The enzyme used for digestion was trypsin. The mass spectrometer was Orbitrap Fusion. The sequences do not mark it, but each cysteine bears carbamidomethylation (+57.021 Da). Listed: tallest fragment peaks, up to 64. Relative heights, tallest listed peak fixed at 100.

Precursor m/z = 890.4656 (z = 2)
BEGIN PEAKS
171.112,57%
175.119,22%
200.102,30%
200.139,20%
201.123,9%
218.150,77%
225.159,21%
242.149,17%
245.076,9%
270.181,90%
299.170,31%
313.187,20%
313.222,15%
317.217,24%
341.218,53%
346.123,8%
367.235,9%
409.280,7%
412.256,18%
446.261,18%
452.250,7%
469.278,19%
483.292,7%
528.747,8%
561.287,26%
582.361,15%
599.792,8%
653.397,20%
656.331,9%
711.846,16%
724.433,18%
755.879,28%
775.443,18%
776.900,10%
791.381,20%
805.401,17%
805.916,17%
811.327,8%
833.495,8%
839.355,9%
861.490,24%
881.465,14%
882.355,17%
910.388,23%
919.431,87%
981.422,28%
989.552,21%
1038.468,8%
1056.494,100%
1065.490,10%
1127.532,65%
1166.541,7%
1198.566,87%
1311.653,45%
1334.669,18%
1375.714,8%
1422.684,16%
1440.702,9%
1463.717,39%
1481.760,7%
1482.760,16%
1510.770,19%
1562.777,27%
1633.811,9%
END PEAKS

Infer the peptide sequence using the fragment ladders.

The 2+ precursor at m/z 890.4656 corresponds to a neutral mass of 1778.917 Da.

Here is the y series, read from the C-terminus and starting from water plus a proton (19.018):
y2 218.150: +199.132 = a gap that could be A + K
y3 317.217: +99.067 = V
y4 446.261: +129.044 = E
y5 561.287: +115.026 = D
y7 791.381: +230.094 = a gap that could be E + T, or M + V
y? 919.431: +128.050 = a gap that could be Q, or A + G
y? 1056.494: +137.063 = H
y? 1127.532: +71.038 = A
y? 1198.566: +71.034 = A
y? 1311.653: +113.087 = L/I
Whole peptide (MH+) minus the last y ion: 468.27 = a gap (residues unknown)

b series (read from the N-terminus; start 1.007, a proton):
b2 171.112: +170.105 = a gap that could be A + V, or G + L/I
b3 270.181: +99.069 = V
b4 341.218: +71.037 = A
b5 469.278: +128.060 = Q
b6 582.361: +113.083 = L/I
b7 653.397: +71.036 = A
b8 724.433: +71.036 = A
b9 861.490: +137.057 = H
b? 989.552: +128.062 = a gap that could be Q, or A + G
b? 1334.669: +345.117 = a gap (residues unknown)
b? 1463.717: +129.048 = E
b? 1562.777: +99.060 = V
b? 1633.811: +71.034 = A
The gap from the last b ion to the whole peptide (MH+, less water) is 128.10, which corresponds to K

The steps fix [170.105]VAQLAAH[128.062][230.094]DEVAK, where a mass stands for residues that they leave open. Each L may be isoleucine.

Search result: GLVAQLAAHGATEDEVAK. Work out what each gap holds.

GL weighs 170.106, for the gap of 170.105.
GA weighs 128.059, for the gap of 128.062.
TE weighs 230.090, for the gap of 230.094.
The peptide's calculated mass is 1778.916 Da.

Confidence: confident
Fragment annotation: 171.11 -> b2 | 200.10 -> internal AQ | 200.14 -> y2-H2O | 201.12 -> y2-NH3 | 218.15 -> y2 | 242.15 -> internal QL | 245.08 -> internal ED | 270.18 -> b3 | 299.17 -> internal VAQ | 313.19 -> internal AQL | 313.22 -> a4 | 317.22 -> y3 | 341.22 -> b4 | 346.12 -> internal TED | 412.26 -> internal LVAQ | 446.26 -> y4 | 452.25 -> b5-NH3 | 469.28 -> b5 | 528.75 -> y10(2+) | 561.29 -> y5 | 582.36 -> b6 | 599.79 -> y12(2+) | 653.40 -> b7 | 656.33 -> y13(2+) | 711.85 -> y14-NH3(2+) | 724.43 -> b8 | 755.88 -> y15(2+) | 791.38 -> y7 | 833.50 -> a9 | 861.49 -> b9 | 881.47 -> p-H2O(2+) | 919.43 -> y9 | 989.55 -> b11 | 1056.49 -> y10 | 1127.53 -> y11 | 1198.57 -> y12 | 1311.65 -> y13 | 1334.67 -> b14 | 1422.68 -> y14-NH3 | 1463.72 -> b15 | 1562.78 -> b16 | 1633.81 -> b17